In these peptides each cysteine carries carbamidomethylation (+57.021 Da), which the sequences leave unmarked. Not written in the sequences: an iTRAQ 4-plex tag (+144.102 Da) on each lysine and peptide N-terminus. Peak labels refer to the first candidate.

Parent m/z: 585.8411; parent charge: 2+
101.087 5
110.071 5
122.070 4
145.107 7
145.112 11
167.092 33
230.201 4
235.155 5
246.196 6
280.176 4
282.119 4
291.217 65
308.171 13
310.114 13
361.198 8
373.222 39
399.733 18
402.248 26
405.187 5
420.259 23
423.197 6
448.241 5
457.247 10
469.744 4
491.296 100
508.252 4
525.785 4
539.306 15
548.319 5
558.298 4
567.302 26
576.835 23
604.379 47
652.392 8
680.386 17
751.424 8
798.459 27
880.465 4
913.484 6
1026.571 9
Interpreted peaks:
110.071,imm. H
230.201,a1
291.217,y1
308.171,internal-GHL
310.114,internal-DGH
373.222,b2
399.733,y6++
402.248,a3
420.259,y2
423.197,internal-DGHL
448.241,y7-H2O++
457.247,y7++
491.296,y3
539.306,a4
567.302,b4
576.835,parent-H2O++
604.379,y4
652.392,a5
680.386,b5
751.424,b6
798.459,y6
880.465,b7
913.484,y7
Proposed peptide: LDGHLAEK - 50%; else LGDHLAEK - 20%
Two adjacent residues could be the other way round.
Observed mass: 1169.668 Da

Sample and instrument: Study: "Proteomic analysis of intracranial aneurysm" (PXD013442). Biological source: Homo sapiens. Sample details: material: brain vessel tissue; groups in itraq mix: control and three intracranial aneurysm subgroups (pooled). The peptides result from digestion with trypsin. Tandem mass spectra were obtained on LTQ Orbitrap by means of HCD fragmentation.